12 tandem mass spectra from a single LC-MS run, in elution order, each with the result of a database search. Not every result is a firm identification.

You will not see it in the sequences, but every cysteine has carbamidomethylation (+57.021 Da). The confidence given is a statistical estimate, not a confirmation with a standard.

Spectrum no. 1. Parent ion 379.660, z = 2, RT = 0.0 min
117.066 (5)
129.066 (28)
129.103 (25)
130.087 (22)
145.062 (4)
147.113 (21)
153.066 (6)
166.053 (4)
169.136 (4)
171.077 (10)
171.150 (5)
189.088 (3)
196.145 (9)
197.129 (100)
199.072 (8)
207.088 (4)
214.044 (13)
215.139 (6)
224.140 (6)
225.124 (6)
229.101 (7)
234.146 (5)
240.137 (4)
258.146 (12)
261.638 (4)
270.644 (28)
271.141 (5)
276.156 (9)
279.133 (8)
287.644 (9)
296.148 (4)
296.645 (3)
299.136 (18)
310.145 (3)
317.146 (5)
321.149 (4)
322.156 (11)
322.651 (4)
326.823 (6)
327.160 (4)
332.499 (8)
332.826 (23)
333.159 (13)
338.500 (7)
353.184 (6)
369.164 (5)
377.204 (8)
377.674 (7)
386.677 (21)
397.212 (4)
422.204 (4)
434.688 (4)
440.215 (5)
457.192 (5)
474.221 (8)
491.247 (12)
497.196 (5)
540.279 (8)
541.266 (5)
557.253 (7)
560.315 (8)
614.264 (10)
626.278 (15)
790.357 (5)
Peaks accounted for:
m/z 147.113: y(1) +K
m/z 234.146: y(2) +S
m/z 397.212: y(3) +Y
m/z 557.253: y(4) +C
m/z 614.264: y(5) +G
m/z 145.062: b(2) +GS
m/z 129.103: y(1)-18
m/z 130.087: y(1)-17
m/z 117.066: a(2)
Assignment: GSGCYSK
Estimated probability: 50%
Close rivals: something else (prob. 50%)
Observed mass: 757.305 Da

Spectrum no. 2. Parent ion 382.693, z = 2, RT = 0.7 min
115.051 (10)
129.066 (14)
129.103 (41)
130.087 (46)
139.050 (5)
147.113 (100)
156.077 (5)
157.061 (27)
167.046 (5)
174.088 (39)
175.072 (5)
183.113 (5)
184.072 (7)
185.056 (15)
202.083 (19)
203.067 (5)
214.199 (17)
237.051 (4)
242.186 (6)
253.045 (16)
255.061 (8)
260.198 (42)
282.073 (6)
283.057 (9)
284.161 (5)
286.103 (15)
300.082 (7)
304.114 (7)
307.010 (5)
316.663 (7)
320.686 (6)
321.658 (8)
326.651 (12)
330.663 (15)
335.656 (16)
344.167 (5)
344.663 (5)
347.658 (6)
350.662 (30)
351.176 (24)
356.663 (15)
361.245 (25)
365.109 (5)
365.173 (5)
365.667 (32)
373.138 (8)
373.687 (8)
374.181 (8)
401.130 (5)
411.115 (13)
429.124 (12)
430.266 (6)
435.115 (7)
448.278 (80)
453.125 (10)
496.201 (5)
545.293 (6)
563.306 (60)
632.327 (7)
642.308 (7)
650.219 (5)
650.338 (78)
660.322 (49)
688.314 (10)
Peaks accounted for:
m/z 147.113: y(1) +K
m/z 260.198: y(2) +L
m/z 361.245: y(3) +T
m/z 448.278: y(4) +S
m/z 563.306: y(5) +D
m/z 650.338: y(6) +S
m/z 202.083: b(2) +NS
m/z 129.103: y(1)-18
m/z 130.087: y(1)-17
m/z 242.186: y(2)-18
m/z 430.266: y(4)-18
m/z 545.293: y(5)-18
m/z 632.327: y(6)-18
m/z 316.663: y(6)-18^2
m/z 184.072: b(2)-18
m/z 185.056: b(2)-17
m/z 300.082: b(3)-17
m/z 174.088: a(2)
m/z 373.687: precursor-18^2
m/z 374.181: precursor-17^2
m/z 175.072: int(SD-28)
m/z 203.067: int(SD)
m/z 286.103: int(DST-18)
m/z 304.114: int(DST)
Assignment: NSDSTLK
Estimated probability: 98%
Matched intensity: 59%; Observed mass: 763.371 Da

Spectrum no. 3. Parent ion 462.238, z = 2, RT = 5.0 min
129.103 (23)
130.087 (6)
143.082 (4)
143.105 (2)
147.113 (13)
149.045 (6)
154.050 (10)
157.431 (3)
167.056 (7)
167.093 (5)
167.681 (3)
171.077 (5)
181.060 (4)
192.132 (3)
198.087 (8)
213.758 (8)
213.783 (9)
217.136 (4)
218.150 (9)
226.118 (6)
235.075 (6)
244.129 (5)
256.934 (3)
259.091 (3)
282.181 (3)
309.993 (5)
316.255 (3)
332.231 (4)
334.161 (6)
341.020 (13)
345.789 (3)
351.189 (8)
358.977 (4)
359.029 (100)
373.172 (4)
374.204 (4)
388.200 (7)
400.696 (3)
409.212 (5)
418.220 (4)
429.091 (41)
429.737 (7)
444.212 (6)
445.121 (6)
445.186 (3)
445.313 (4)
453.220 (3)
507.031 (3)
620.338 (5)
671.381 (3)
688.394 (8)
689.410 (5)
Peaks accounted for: nothing assigned
Assignment: no confident match
Observed mass: 922.461 Da

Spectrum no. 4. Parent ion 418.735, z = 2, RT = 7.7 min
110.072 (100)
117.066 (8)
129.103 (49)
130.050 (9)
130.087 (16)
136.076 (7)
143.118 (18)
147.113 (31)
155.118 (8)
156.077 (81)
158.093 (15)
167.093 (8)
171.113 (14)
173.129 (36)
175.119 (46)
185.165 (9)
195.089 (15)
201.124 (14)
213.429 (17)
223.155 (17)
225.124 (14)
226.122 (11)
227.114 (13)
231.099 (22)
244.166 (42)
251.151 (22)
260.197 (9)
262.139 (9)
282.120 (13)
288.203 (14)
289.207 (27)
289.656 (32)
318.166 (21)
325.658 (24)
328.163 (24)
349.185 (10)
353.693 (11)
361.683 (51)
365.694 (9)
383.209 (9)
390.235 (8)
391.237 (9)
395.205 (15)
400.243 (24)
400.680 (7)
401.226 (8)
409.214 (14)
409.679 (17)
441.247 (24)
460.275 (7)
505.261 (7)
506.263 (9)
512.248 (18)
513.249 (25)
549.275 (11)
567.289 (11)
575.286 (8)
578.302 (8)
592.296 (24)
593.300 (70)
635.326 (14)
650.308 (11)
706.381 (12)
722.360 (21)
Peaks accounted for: nothing assigned
Assignment: not identified
Observed mass: 835.455 Da

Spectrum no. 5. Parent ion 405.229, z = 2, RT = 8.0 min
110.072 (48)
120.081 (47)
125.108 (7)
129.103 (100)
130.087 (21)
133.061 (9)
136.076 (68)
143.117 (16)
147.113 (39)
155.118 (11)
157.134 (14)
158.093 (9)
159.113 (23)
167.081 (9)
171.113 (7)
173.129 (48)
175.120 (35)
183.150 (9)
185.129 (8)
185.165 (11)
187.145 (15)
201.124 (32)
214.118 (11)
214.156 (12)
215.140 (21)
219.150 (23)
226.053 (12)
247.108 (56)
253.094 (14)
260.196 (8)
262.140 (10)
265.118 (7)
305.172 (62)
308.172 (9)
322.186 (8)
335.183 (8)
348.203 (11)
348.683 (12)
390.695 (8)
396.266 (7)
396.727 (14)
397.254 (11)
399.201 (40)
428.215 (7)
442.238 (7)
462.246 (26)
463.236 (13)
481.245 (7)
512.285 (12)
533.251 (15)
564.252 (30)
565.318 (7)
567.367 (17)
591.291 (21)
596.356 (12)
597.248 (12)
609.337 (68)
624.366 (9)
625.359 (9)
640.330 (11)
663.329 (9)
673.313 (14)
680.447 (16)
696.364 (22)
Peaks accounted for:
m/z 147.113: y(1) +K
m/z 262.140: y(2) +D
m/z 399.201: y(3) +H
m/z 512.285: y(4) +L
m/z 609.337: y(5) +P
m/z 305.172: y(5)^2
m/z 696.364: y(6) +S
m/z 201.124: b(2) +LS
m/z 129.103: y(1)-18
m/z 130.087: y(1)-17
m/z 173.129: a(2)
m/z 348.203: int(PLH)
m/z 110.072: Imm-H
Assignment: LSPLHDK
Estimated probability: 95%
Matched intensity: 40%; Observed mass: 808.443 Da

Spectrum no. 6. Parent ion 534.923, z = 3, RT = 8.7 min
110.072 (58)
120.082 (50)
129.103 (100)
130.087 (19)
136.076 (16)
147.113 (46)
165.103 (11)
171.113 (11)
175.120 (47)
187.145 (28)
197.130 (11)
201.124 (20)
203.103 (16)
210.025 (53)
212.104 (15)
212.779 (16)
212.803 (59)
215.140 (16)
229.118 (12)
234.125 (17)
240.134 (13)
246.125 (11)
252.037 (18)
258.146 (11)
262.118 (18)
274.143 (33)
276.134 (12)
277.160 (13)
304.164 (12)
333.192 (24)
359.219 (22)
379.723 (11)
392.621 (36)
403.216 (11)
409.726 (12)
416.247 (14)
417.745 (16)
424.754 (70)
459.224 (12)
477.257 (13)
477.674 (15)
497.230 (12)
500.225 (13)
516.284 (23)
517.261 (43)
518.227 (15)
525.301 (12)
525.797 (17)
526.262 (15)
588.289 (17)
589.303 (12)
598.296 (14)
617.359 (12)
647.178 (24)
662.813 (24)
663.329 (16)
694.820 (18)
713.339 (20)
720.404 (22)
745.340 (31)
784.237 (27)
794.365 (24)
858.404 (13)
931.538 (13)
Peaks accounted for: nothing assigned
Assignment: no peptide assigned
Observed mass: 1601.747 Da

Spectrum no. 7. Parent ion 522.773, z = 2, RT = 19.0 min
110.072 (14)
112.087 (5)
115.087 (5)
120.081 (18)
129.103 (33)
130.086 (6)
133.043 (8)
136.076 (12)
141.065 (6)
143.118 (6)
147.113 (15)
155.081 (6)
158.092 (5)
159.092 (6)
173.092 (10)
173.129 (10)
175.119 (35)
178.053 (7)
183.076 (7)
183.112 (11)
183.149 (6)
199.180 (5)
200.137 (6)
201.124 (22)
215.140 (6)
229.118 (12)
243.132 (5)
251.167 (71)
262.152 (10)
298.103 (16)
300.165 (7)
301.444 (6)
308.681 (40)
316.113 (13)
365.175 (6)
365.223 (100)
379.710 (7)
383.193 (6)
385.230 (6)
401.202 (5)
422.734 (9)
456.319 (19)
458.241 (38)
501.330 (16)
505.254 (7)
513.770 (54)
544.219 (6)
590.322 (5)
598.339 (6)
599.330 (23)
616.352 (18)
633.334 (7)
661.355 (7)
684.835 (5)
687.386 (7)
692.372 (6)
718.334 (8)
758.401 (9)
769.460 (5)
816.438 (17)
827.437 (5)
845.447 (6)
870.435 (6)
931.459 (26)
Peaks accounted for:
m/z 147.113: y(1) +K
m/z 456.319: y(4) +PLV
m/z 616.352: y(5) +C
m/z 308.681: y(5)^2
m/z 687.386: y(6) +A
m/z 816.438: y(7) +E
m/z 931.459: y(8) +D
m/z 229.118: b(2) +ID
m/z 129.103: y(1)-18
m/z 130.086: y(1)-17
m/z 599.330: y(5)-17
m/z 300.165: y(5)-17^2
m/z 201.124: a(2)
m/z 513.770: precursor-18^2
m/z 298.103: int(DEA-18)
m/z 316.113: int(DEA)
m/z 133.043: Imm-C(cam)
Assignment: IDEACPLVK
Estimated probability: 95%
Matched intensity: 38%; Observed mass: 1043.531 Da

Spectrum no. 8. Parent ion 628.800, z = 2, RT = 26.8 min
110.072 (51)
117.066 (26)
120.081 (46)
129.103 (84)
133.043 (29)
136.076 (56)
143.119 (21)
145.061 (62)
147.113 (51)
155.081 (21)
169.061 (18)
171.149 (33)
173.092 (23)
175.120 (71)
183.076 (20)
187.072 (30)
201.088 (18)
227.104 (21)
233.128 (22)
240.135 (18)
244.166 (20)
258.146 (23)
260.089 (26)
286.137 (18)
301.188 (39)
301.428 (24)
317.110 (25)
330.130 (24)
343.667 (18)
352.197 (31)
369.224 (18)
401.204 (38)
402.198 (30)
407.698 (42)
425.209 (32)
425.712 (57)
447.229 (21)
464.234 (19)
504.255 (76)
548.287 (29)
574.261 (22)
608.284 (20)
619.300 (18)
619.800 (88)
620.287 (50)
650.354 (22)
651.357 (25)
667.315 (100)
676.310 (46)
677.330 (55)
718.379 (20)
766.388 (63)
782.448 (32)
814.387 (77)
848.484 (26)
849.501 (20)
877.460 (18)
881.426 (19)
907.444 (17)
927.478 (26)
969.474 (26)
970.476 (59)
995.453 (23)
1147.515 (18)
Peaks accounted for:
m/z 175.120: y(1) +R
m/z 548.287: y(4) +MLE
m/z 677.330: y(5) +E
m/z 814.387: y(6) +H
m/z 407.698: y(6)^2
m/z 927.478: y(7) +L
m/z 464.234: y(7)^2
m/z 201.088: b(2) +EA
m/z 330.130: b(3) +E
m/z 183.076: b(2)-18
m/z 425.209: b(4)-18
m/z 173.092: a(2)
m/z 619.800: precursor-18^2
m/z 620.287: precursor-17^2
m/z 110.072: Imm-H
Assignment: EAELHEMLER
Estimated probability: 90%
Matched intensity: 28%; Observed mass: 1255.585 Da

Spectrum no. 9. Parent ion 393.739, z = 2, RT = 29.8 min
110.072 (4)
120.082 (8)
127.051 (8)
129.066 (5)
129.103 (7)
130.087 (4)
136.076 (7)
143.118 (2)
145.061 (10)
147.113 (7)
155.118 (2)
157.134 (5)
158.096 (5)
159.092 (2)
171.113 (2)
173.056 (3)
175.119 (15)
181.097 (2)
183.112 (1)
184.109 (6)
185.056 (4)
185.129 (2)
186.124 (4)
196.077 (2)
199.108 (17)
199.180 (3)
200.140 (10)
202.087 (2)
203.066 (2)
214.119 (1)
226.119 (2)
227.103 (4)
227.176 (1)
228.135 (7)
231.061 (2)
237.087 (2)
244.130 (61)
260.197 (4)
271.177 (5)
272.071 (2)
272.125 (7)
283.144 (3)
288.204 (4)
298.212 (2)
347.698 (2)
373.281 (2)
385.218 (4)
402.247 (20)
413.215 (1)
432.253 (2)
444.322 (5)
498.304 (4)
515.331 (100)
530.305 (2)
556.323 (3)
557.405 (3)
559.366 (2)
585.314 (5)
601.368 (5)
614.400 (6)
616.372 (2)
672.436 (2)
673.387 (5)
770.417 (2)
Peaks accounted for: nothing assigned
Assignment: no peptide assigned
Observed mass: 785.463 Da

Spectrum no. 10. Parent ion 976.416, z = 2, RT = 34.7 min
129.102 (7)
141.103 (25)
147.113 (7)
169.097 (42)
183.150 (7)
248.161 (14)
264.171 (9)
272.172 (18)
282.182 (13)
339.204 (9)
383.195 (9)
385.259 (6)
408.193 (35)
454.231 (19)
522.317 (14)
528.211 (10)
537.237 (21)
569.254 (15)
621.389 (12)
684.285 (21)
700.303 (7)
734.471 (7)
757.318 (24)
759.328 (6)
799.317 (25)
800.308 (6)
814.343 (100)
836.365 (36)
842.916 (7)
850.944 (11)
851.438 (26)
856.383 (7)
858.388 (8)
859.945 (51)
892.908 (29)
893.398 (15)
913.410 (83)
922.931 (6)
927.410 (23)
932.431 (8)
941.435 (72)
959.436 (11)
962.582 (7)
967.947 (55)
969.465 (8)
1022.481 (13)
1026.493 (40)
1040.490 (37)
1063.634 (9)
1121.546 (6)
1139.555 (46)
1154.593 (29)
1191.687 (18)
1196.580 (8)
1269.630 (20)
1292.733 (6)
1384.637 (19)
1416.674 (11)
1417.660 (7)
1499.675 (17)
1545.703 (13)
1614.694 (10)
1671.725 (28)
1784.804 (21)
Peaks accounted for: nothing assigned
Assignment: unidentified
Observed mass: 1950.817 Da

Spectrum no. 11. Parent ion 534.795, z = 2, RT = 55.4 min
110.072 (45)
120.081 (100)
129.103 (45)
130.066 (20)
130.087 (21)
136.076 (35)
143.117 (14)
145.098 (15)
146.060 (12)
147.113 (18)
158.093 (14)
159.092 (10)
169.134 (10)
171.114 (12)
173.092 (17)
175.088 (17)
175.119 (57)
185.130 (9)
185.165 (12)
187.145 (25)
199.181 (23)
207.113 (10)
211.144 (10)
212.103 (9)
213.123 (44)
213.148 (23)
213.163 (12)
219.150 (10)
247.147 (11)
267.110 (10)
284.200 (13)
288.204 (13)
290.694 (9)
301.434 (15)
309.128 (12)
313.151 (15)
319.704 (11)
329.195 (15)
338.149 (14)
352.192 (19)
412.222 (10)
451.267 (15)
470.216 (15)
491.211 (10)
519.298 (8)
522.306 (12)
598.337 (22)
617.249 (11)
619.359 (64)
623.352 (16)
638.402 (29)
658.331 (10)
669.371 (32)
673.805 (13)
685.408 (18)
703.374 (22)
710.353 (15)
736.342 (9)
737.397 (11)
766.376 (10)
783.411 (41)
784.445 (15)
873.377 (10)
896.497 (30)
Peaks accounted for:
m/z 175.119: y(1) +R
m/z 451.267: y(3) +LY
m/z 598.337: y(4) +F
m/z 669.371: y(5) +A
m/z 783.411: y(6) +N
m/z 896.497: y(7) +L
m/z 173.092: b(2) +AT
m/z 158.093: y(1)-17
m/z 145.098: a(2)
m/z 120.081: Imm-F
m/z 136.076: Imm-Y
Assignment: ATLNAFLYR
Estimated probability: 95%
Matched intensity: 30%; Observed mass: 1067.575 Da

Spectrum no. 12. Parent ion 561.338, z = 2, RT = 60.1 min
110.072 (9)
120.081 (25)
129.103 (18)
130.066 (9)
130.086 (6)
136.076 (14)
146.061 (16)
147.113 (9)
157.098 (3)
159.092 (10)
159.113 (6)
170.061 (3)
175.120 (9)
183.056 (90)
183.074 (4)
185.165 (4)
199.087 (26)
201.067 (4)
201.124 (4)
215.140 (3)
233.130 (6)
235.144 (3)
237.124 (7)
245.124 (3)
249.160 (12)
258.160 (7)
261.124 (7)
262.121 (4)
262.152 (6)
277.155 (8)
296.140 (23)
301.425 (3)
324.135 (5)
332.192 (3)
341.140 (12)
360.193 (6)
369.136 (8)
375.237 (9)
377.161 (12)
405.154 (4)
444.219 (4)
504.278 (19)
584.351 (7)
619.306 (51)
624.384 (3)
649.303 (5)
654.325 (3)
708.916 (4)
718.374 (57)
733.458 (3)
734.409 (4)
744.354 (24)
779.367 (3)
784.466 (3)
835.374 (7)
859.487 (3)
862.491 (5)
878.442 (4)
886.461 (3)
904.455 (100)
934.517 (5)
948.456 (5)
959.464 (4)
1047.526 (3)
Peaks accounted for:
m/z 147.113: y(1) +K
m/z 624.384: y(5)
m/z 157.098: b(2) +GV
m/z 862.491: b(8)
m/z 130.086: y(1)-17
m/z 129.103: a(2)
m/z 110.072: Imm-H
Assignment: GVDLLHNLIK
Estimated probability: 30%
Close rivals: something else (prob. 70%)
Observed mass: 1120.661 Da

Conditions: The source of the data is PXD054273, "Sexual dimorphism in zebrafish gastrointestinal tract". Sample origin: Danio rerio. Conditions of this sample: material: gastrointestinal tract. Protease for the digest: trypsin. The spectra come from Q Exactive HF, and fragmentation was by HCD.